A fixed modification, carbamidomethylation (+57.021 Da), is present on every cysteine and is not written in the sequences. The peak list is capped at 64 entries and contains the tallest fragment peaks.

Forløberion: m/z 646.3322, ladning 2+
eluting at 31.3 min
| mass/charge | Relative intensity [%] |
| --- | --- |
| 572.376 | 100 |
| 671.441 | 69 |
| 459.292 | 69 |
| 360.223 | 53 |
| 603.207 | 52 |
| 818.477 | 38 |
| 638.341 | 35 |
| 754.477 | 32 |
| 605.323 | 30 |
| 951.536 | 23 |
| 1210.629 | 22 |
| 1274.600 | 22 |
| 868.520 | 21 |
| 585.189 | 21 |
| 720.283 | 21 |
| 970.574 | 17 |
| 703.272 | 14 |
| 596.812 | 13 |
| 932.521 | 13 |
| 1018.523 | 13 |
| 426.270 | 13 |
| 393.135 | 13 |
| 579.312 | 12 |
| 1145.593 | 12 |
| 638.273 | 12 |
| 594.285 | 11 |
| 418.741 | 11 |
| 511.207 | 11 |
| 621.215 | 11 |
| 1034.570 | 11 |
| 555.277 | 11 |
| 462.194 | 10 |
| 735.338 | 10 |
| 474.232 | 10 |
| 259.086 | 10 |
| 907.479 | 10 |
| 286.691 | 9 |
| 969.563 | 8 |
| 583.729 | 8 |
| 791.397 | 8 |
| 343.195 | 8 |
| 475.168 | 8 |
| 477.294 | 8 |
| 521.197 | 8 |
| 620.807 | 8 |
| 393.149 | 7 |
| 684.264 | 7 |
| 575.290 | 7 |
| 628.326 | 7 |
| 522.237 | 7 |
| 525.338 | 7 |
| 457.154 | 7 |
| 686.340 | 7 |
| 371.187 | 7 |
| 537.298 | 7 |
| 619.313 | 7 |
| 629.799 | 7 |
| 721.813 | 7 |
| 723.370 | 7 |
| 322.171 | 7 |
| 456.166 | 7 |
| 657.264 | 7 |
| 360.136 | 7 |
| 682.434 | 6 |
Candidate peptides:
1) EETNM[Oxidation]VIVNVK (prob. 0.99)
PTMs: oxidation on M5; Formula: C54H94N14O20S; Calculated mass: 1290.6490 Da; Precursor error: +0.7 ppm; Cleavages seen: 6 of 10; Source protein: Alpha-2-macroglobulin (LOC106580937, A0ABM3DLD8); Residues the ladder does not order: E1-T3, N9-K11
What each peak is: 286.691 y5++ | 343.195 y3-NH3+ | 360.136 b3+ | 360.223 y3+ | 426.270 VIVN internal | 456.166 b4-H2O+ | 457.154 b4-NH3+ | 459.292 y4+ | 572.376 y5+ | 603.207 b5-H2O+ | 621.215 b5+ | 671.441 y6+ | 720.283 b6+ | 754.477 y7-CH4SO+ | 818.477 y7+ | 868.520 y8-CH4SO+ | 932.521 y8+ | 969.563 y9-CH4SO+ | 1145.593 y10-NH3+

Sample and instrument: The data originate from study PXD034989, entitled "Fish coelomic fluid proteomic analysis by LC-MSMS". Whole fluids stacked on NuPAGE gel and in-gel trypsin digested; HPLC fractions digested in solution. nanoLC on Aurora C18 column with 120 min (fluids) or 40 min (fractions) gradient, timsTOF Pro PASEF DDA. The digesting enzyme was trypsin. Instrument of acquisition: timsTOF Pro.